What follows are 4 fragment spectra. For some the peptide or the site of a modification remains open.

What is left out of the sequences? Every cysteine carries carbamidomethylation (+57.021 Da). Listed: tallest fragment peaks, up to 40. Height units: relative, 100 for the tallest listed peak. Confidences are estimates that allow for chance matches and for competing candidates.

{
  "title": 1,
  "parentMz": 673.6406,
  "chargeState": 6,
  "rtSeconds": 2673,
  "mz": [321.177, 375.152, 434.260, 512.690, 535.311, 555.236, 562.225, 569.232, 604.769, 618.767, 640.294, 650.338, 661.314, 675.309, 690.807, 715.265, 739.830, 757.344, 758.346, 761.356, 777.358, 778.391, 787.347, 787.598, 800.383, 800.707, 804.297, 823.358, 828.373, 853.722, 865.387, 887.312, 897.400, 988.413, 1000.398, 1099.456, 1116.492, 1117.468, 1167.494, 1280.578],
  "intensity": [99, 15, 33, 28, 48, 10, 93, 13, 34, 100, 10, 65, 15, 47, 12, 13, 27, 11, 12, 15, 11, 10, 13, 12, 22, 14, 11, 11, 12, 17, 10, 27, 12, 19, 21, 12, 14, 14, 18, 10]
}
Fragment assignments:
  321.177 y3 +SSK
  434.260 y4 +I
  535.311 y5 +T
  650.338 y6 +D
  778.391 y7 +Q
  1167.494 y10 +CDN
  1280.578 y11 +I
  800.383 y21^3
  853.722 y22^3 +C
  562.225 b9^2
  375.152 b9^3
  618.767 b10^2 +L
  675.309 b11^2 +L
  739.830 b12^2 +E
  865.387 b22^3
  555.236 internal-HKEC
Match: VHKECCHGDLLECADDRADLAKYICDNQDTISSK - fairly high
Bond coverage: 13 of 33 | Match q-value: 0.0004 | Observed mass: 4035.800 Da

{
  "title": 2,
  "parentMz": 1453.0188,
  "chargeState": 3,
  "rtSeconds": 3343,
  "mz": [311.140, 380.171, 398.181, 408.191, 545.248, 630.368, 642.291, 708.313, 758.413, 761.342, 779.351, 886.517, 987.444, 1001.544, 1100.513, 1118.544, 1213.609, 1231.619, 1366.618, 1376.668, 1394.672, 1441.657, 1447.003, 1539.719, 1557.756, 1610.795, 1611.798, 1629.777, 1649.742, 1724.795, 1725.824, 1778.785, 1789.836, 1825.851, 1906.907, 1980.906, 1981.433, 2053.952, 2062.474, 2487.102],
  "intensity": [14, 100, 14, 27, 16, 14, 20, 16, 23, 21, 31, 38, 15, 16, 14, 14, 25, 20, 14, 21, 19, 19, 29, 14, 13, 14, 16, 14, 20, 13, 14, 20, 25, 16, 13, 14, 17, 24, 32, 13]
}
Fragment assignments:
  630.368 y5
  758.413 y7 +GA
  886.517 y8 +K
  1001.544 y9 +D
  1649.742 y14
  1778.785 y15 +E
  2487.102 y21
  1789.836 y30^2
  1906.907 y32^2 +YA
  398.181 b3 +HPY
  545.248 b4 +F
  708.313 b5 +Y
  779.351 b6 +A
  1118.544 b9 +PEL
  1231.619 b10 +L
  1394.672 b11 +Y
  1557.756 b12 +Y
  380.171 b3-H2O
  761.342 b6-H2O
  987.444 b8-H2O
  1100.513 b9-H2O
  1213.609 b10-H2O
  1376.668 b11-H2O
  1539.719 b12-H2O
  1724.795 b14-H2O
  1447.003 precursor-H2O^3
  311.140 internal-YF
  408.191 internal-PYF
  642.291 internal-PYFYA
Match: HPYFYAPELLYYANKYNGVFQECCQAEDKGACLLPK - fairly high
Bond coverage: 15 of 35 | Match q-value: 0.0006 | Observed mass: 4356.035 Da

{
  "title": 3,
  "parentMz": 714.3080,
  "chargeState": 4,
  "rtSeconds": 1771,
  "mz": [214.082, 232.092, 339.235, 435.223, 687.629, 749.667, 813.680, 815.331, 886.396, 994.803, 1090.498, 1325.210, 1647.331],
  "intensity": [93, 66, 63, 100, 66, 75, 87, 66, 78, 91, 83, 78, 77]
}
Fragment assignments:
  435.223 y5
  886.396 y9
  1090.498 y11 +GF
  232.092 b3 +SGS
  214.082 b3-H2O
Match: SGSGQSSGFGQHGSGSGQSSGFGQHESGSGK - low
Observed mass: 2853.203 Da

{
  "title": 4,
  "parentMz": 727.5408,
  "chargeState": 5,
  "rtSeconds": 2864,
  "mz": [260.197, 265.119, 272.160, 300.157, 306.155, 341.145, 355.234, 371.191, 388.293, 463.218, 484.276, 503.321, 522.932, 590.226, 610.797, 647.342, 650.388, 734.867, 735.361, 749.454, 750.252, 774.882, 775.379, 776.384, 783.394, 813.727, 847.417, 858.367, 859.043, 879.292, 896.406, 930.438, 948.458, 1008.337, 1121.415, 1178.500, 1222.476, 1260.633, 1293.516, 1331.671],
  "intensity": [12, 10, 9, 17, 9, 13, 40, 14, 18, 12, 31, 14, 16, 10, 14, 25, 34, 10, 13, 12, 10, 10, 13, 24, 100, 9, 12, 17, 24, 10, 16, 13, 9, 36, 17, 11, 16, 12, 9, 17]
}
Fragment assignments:
  260.197 y2 +LK
  388.293 y3 +K
  503.321 y4 +D
  650.388 y5 +F
  749.454 y6 +V
  1260.633 y10
  1331.671 y11 +A
  734.867 y12^2 +H
  783.394 y13^2 +P
  355.234 b3 +LAK[+42.0106]
  484.276 b4 +E
  647.342 b5 +Y
  776.384 b6 +E
  847.417 b7 +A
  774.882 y13-NH3^2
  272.160 internal-K[+42.0106]E-CO
  300.157 internal-K[+42.0106]E
  306.155 internal-PHA
  371.191 internal-AK[+42.0106]E
  463.218 internal-K[+42.0106]EY
  775.379 y13-NH3^2 iso1
Match: LAK[+42.0106]EYEATLEECCAKDDPHACYSTVFDKLK - low; alternatively [+42.0106]-LAKEYEATLEECCAKDDPHACYSTVFDKLK - low
Too few site-determining ions to place the modification firmly.
Observed mass: 3632.668 Da

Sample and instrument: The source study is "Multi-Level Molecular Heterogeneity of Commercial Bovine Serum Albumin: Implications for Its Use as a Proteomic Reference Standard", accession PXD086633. Sample source (organism): Bos taurus. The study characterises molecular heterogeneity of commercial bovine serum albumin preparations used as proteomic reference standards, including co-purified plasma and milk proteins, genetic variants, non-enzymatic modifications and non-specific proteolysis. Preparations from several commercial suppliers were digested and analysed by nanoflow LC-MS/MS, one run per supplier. Digestion enzyme: trypsin. Mass spectrometer Q Exactive, fragmentation HCD.